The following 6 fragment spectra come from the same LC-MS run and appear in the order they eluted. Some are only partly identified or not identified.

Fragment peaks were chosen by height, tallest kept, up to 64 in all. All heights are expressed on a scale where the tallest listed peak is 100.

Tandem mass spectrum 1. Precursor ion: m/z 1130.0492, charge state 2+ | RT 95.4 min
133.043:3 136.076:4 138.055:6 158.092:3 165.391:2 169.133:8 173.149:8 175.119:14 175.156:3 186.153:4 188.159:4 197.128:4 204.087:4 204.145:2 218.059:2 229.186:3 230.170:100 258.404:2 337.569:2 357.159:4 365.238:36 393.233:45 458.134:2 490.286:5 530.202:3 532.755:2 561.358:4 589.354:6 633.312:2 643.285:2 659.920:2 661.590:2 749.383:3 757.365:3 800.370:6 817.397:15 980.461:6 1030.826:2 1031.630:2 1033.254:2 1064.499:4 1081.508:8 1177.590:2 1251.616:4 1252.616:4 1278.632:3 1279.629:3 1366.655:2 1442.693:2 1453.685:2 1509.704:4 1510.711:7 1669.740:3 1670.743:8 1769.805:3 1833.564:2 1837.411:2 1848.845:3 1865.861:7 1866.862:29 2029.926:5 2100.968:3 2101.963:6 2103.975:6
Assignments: 175.119: y1 +R, 633.312: y5, 817.397: y7 +PS, 980.461: y8 +Y, 1081.508: y9 +T, 1251.616: y11 +GI, 1509.704: y14 +GSN, 1669.740: y15 +C[+57.0215], 1865.861: y17 +PV, 393.233: b1 +[+229.1629]-Y, 490.286: b2 +P, 589.354: b3 +V, 749.383: b4 +C[+57.0215], 1064.499: b8, 1177.590: b9 +I, 1278.632: b10 +T, 158.092: y1-NH3, 800.370: y7-NH3, 1848.845: y17-NH3, 365.238: a1, 561.358: a3, 169.133: int(PV-CO), 197.128: int(PV), 218.059: int(C[+57.0215]G), 357.159: int(PVC[+57.0215]), 530.202: int(PSGC[+57.0215]Q), 643.285: int(PSGC[+57.0215]QL), 133.043: imm. C(cam), 136.076: imm. Y, 230.170: cleaved tag, 1252.616: y11 M+1, 1279.629: b10 M+1, 1510.711: y14 M+1, 1670.743: y15 M+1, 1866.862: y17 M+1
Sequence: [+229.1629]-YPVC[+57.0215]GSNGITYPSGC[+57.0215]QLR selected as M+1
Confidence in the match: 99%
Not ruled out: none
Formula: C94[13C]4H153N26[15N]O30S2; Calculated mass: 2257.0823 Da

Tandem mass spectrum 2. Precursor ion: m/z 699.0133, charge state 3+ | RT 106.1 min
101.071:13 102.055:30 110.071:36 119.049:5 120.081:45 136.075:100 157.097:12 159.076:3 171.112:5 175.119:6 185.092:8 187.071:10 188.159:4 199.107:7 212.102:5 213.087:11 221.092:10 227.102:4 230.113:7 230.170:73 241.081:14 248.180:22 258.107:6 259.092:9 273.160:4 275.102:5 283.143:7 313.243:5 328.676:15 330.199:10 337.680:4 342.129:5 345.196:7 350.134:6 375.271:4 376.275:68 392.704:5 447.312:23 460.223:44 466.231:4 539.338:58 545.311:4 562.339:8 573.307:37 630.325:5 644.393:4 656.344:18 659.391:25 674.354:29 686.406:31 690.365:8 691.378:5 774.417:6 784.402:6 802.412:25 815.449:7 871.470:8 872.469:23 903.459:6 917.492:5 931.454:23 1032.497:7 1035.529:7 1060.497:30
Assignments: 376.275: y1 +K[+229.1629], 539.338: y2 +Y, 686.406: y3 +F, 815.449: y4 +E, 872.469: y5 +G, 1035.529: y6 +Y, 345.196: b1 +[+229.1629]-D, 460.223: b2 +D, 573.307: b3 +I, 674.354: b4 +T, 802.412: b5 +Q, 931.454: b6 +E, 1060.497: b7 +E, 656.344: b4-H2O, 784.402: b5-H2O, 545.311: a3, 774.417: a5, 903.459: a6, 1032.497: a7, 159.076: int(GE-CO), 187.071: int(GE), 212.102: int(TQ-H2O), 221.092: int(YG), 230.113: int(TQ), 241.081: int(EE-H2O), 258.107: int(QE), 259.092: int(EE), 350.134: int(EYG), 101.071: imm. Q, 102.055: imm. E, 120.081: imm. F, 136.075: imm. Y, 230.170: cleaved tag
Sequence: [+229.1629]-DDITQEEYGEFYK[+229.1629]
Confidence in the match: 99%
Not ruled out: none
Formula: C89[13C]8H141N17[15N]2O32; Calculated mass: 2094.0199 Da

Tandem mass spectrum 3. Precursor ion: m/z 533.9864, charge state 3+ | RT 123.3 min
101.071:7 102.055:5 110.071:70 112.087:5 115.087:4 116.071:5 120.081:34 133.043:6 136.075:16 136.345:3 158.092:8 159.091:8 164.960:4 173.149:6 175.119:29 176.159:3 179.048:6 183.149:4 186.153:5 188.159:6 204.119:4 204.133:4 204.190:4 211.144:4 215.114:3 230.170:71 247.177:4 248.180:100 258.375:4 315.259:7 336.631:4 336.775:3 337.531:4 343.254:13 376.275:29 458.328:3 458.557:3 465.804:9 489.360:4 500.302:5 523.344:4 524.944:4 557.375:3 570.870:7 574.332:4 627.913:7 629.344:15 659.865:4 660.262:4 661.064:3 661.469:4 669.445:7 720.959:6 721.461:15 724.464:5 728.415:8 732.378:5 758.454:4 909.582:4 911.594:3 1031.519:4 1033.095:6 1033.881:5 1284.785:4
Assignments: 175.119: y1 +R, 574.332: y5, 758.454: y7 +AL, 500.302: b3 +[+229.1629]-AQA, 629.344: b4 +E, 728.415: b5 +V, 158.092: y1-NH3, 101.071: imm. Q, 102.055: imm. E, 112.087: imm. R-NH3, 230.170: cleaved tag
Sequence: [+229.1629]-AQAEVLALQASLR selected as M+1
Confidence in the match: 70%
Not ruled out: none

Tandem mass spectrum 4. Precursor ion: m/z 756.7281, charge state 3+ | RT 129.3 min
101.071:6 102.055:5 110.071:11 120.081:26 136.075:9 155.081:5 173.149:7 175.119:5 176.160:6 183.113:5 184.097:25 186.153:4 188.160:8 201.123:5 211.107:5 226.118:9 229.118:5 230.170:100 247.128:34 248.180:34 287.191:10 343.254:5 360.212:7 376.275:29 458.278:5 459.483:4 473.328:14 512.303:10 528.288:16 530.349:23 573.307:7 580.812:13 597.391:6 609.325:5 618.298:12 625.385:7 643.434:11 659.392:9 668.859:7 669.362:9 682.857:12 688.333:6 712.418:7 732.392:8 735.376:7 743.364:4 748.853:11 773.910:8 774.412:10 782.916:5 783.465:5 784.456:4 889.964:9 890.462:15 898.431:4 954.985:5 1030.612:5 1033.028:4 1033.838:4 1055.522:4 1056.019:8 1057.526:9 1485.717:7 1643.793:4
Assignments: 376.275: y1 +K[+229.1629], 473.328: y2 +P, 530.349: y3 +G, 659.392: y4 +E, 1485.717: y11, 743.364: y11++, 1643.793: y13 +SA, 287.191: b1 +[+229.1629]-G, 512.303: b3 +PQ, 625.385: b4 +I, 712.418: b5 +S, 597.391: a4, 101.071: imm. Q, 102.055: imm. E, 120.081: imm. F, 230.170: cleaved tag
Sequence: [+229.1629]-GPQISAPSMDFNLEGPK[+229.1629] plus a sodium ion in place of a proton (+21.982 Da), site not determined
Confidence in the match: 90%
Not ruled out: none

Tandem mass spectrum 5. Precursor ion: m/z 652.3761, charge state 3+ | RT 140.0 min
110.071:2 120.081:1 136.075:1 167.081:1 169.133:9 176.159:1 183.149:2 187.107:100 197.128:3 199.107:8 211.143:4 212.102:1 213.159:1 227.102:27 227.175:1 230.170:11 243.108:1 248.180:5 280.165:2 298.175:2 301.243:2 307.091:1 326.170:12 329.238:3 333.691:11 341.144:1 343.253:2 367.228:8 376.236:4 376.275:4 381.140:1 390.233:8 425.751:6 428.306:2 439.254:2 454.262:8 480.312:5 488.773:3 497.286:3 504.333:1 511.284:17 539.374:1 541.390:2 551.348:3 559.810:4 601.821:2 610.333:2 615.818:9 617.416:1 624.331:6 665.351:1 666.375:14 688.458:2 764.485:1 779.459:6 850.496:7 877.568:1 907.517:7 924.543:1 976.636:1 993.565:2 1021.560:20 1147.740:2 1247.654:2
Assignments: 187.107: y2 +PA, 367.228: b1 +[+229.1629]-H, 480.312: b2 +I, 551.348: b3 +A, 666.375: b4 +D, 333.691: b4++, 779.459: b5 +L, 390.233: b5++, 850.496: b6 +A, 425.751: b6++, 907.517: b7 +G, 454.262: b7++, 1021.560: b8 +N, 511.284: b8++, 559.810: b9++ +P, 1247.654: b10 +E, 624.331: b10++, 615.818: b10-NH3++, 665.351: b11-NH3++, 993.565: a8, 169.133: int(PV-CO), 183.149: int(LP-CO), 197.128: int(PV), 199.107: int(PE-CO), 211.143: int(LP), 212.102: int(NP), 213.159: int(VI), 227.102: int(PE), 227.175: int(IL), 243.108: int(AGN), 326.170: int(PEV), 341.144: int(NPE), 439.254: int(PEVI), 110.071: imm. H, 230.170: cleaved tag
Sequence: [+229.1629]-HIADLAGNPEVILPVPA
Confidence in the match: 99%
Not ruled out: none
Formula: C87[13C]4H148N21[15N]O25; Calculated mass: 1954.1091 Da

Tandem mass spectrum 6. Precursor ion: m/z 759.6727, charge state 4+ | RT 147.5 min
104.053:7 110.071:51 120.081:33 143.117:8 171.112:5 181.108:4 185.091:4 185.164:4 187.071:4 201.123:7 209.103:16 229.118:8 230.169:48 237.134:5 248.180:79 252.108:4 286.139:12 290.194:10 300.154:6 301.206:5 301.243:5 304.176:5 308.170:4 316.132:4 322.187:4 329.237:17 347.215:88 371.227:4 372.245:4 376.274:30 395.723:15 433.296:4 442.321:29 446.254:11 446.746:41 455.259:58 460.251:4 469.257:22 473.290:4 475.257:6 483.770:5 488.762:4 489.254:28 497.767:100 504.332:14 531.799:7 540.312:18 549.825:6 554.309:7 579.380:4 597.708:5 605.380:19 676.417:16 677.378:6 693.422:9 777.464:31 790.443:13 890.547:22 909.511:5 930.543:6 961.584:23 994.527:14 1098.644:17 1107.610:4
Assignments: 376.274: y1 +K[+229.1629], 504.332: y2 +Q, 605.380: y3 +T, 676.417: y4 +A, 777.464: y5 +T, 890.547: y6 +I, 961.584: y7 +A, 1098.644: y8 +H, 549.825: y8++, 329.237: b1 +[+229.1629]-V, 442.321: b2 +I, 579.380: b3 +H, 290.194: b3++, 790.443: b5 +D[-18.0106]N, 395.723: b5++, 469.257: b6++ +F, 994.527: b7 +G, 497.767: b7++, 1107.610: b8 +I, 554.309: b8++, 460.251: b6-H2O++, 488.762: b7-H2O++, 489.254: b7-NH3++, 301.243: a1, 143.117: int(GI-CO), 171.112: int(GI), 181.108: int(HA-CO), 187.071: int(EG), 201.123: int(TV), 209.103: int(HA), 229.118: int(VE), 237.134: int(VH), 286.139: int(VEG), 300.154: int(EGL), 308.170: int(VHA), 322.187: int(HAI), 104.053: imm. M, 110.071: imm. H, 120.081: imm. F, 230.169: cleaved tag
Sequence: [+229.1629]-VIHD[-18.0106]NFGIVEGLMTTVHAITATQK[+229.1629]
Confidence in the match: 85%
Not ruled out: none
Formula: C131[13C]8H225N33[15N]2O38S; Calculated mass: 3034.6680 Da

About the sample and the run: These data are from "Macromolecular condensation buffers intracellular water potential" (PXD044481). Source species: Mus musculus. Primary mouse lung fibroblasts were adapted for two weeks to different temperatures and medium osmolarities to study proteome and phosphoproteome adaptation to changes in water potential. Ten samples (five conditions in duplicate) were TMT-labelled, pooled and fractionated. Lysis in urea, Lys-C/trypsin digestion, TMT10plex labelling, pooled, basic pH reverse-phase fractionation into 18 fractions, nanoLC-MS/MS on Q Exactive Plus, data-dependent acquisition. Sample details: material: primary lung fibroblasts; tmt channels: control, hypoosmotic, hyperosmotic, low temperature, high temperature (duplicates) mixed in one run. Protease for the digest: trypsin. Ion dissociation was performed by HCD.